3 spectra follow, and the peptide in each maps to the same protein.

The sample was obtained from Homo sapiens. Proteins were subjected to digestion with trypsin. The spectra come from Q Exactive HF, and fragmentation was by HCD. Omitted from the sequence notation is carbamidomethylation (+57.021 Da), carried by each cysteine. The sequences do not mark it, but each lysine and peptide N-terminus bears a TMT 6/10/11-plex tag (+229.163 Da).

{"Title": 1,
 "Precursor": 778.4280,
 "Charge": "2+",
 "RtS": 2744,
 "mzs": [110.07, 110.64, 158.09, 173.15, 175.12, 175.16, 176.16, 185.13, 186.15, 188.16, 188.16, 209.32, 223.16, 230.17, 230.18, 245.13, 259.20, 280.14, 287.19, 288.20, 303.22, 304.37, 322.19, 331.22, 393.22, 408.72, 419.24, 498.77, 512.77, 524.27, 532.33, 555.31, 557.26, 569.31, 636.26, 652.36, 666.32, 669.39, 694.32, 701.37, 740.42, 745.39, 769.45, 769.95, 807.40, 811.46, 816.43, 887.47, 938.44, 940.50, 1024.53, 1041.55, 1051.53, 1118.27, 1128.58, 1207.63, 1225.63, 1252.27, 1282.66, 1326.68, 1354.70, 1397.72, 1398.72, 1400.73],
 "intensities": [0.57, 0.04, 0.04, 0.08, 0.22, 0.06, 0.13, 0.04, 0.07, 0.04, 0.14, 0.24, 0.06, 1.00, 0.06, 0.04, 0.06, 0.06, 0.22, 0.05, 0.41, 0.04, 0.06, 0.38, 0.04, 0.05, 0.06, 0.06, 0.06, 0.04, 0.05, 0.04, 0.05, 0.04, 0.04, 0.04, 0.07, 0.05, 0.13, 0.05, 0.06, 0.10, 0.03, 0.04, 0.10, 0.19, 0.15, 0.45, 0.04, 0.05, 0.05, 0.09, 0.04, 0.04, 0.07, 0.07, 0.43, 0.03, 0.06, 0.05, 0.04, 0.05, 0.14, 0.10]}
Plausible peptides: {"TPSTEAAHIMLR": 0.99}
Assigned peaks: 175.12 [y1]; 288.20 [y2]; 419.24 [y3]; 532.33 [y4]; 669.39 [y5]; 740.42 [y6]; 811.46 [y7]; 940.50 [y8]; 1041.55 [y9]; 1128.58 [y10]; 1225.63 [y11]; 331.22 [b1]; 745.39 [b5]; 816.43 [b6]; 887.47 [b7]; 1024.53 [b8]; 512.77 [b8^2]; 569.31 [b9^2]; 158.09 [y1-NH3]; 652.36 [y5-NH3]; 1207.63 [y11-H2O]; 303.22 [a1]; 245.13 [internal-IM]; 280.14 [internal-AAH]; 322.19 [internal-AHI]; 393.22 [internal-AAHI]; 557.26 [internal-PSTEAA]; 110.07 [imm H]; 230.17 [whole tag]

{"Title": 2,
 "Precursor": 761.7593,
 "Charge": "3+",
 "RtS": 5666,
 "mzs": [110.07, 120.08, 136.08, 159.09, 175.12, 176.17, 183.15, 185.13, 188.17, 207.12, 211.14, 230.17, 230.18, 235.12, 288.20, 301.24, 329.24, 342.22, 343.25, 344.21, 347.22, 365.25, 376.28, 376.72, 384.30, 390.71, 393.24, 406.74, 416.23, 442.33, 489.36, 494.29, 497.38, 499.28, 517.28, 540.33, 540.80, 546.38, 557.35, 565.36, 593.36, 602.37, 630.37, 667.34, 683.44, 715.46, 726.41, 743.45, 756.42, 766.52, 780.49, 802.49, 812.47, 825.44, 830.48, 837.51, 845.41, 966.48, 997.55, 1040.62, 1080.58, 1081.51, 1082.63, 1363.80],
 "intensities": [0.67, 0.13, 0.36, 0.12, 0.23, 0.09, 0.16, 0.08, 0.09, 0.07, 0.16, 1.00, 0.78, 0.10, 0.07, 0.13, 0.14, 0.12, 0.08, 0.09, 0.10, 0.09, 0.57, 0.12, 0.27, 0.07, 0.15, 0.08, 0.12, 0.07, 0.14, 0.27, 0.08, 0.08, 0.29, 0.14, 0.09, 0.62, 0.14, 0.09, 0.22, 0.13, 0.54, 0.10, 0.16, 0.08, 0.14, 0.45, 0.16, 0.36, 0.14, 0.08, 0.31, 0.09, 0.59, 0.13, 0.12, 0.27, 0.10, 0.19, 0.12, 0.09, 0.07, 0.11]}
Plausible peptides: {"GETLLSPLVM[+15.9949]CGPHGLK": 0.99}
Assigned peaks: 376.28 [y1]; 489.36 [y2]; 546.38 [y3]; 683.44 [y4]; 342.22 [y4^2]; 780.49 [y5]; 837.51 [y6]; 997.55 [y7]; 499.28 [y7^2]; 416.23 [b2]; 517.28 [b3]; 630.37 [b4]; 743.45 [b5]; 830.48 [b6]; 1040.62 [b8]; 1080.58 [y8-CH4SO]; 812.47 [b6-H2O]; 602.37 [a4]; 715.46 [a5]; 802.49 [a6]; 183.15 [internal-PL-CO]; 207.12 [internal-PH-CO]; 211.14 [internal-PL]; 235.12 [internal-PH]; 110.07 [imm H]; 230.17 [whole tag]

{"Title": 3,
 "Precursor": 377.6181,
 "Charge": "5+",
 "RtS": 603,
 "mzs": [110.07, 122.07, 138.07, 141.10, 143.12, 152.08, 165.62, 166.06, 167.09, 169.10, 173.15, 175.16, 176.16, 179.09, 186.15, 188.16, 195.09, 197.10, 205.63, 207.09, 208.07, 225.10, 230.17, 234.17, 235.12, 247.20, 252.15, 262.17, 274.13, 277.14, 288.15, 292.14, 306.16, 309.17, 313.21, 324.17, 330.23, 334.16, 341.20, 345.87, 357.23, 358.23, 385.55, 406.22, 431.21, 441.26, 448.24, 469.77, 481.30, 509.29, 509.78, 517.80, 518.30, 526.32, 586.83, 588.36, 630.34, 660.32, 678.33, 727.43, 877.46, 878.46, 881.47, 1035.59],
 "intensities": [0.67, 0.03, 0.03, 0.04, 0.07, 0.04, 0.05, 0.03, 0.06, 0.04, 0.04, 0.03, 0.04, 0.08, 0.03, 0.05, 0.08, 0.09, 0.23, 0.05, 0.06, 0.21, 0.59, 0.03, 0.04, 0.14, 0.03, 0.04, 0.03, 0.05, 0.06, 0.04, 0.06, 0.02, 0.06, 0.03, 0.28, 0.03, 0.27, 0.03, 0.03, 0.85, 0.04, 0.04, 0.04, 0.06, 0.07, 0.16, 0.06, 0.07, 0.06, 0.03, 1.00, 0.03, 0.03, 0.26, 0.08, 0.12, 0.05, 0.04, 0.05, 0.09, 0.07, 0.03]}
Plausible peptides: {"QPAVSHPGHRPDK": 0.99}
Assigned peaks: 588.36 [y3]; 441.26 [y5^2]; 469.77 [y6^2]; 1035.59 [y7]; 518.30 [y7^2]; 345.87 [y7^3]; 586.83 [y8^2]; 630.34 [y9^2]; 358.23 [b1]; 526.32 [b3]; 727.43 [y4-NH3]; 509.78 [y7-NH3^2]; 509.29 [b3-NH3]; 330.23 [a1]; 141.10 [internal-PA-CO]; 167.09 [internal-GH-CO]; 169.10 [internal-PA]; 195.09 [internal-GH]; 197.10 [internal-SH-CO]; 207.09 [internal-SH-H2O]; 225.10 [internal-SH]; 235.12 [internal-HP]; 292.14 [internal-HPG]; 306.16 [internal-VSH-H2O]; 324.17 [internal-VSH]; 448.24 [internal-PGHR]; 660.32 [internal-PGHRPD]; 110.07 [imm H]; 230.17 [whole tag]

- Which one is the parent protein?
  Tight junction protein 1 (TJP1, Q07157).